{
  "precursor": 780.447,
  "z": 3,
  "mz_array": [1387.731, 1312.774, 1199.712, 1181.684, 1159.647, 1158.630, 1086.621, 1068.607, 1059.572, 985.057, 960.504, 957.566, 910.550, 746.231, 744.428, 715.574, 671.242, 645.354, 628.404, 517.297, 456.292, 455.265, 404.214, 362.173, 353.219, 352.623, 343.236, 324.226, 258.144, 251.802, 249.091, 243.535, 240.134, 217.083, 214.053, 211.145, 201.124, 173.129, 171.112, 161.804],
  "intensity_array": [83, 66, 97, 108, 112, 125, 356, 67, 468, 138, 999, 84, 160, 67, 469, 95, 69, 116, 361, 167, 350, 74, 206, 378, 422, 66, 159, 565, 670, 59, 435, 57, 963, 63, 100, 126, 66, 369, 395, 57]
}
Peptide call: AVSIPLLMKDIVVSEVQIDAAK (confidence 99%)
Chemical formula: C105H183N25O32S; Theoretical neutral mass: 2338.3182 Da; Matched intensity: 63%; Cleavages seen: 11 of 21; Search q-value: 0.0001; Species: Nitrososphaera viennensis; Observed mass: 2338.319 Da; Stretches of unproven order: A1-V2, P5-D10, S14-E15, D19-K22
Explained peaks:
b2	171.112
y2-NH3	201.124
internal-IP	211.145
internal-SE	217.083
b3-H2O	240.134
b3	258.144
internal-IPL	324.226
b4-H2O	353.219
y4	404.214
internal-PLLM	455.265
y5	517.297
y6	645.354
y7	744.428
y9	960.504
y18 2+	985.057
y10	1059.572
b10	1068.607
y11	1158.630
b11	1181.684

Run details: The sample comes from Nitrososphaera viennensis EN76. Recorded for this sample: strain: EN76; material: cells; treatment: copper limitation (TETA chelator); time: 13 days; extract: TRIzol protein extract. The protease here was trypsin. What were the spectra measured on? Q Exactive Plus. Fragment peaks have been charge-reduced to 1+ wherever their charge could be determined.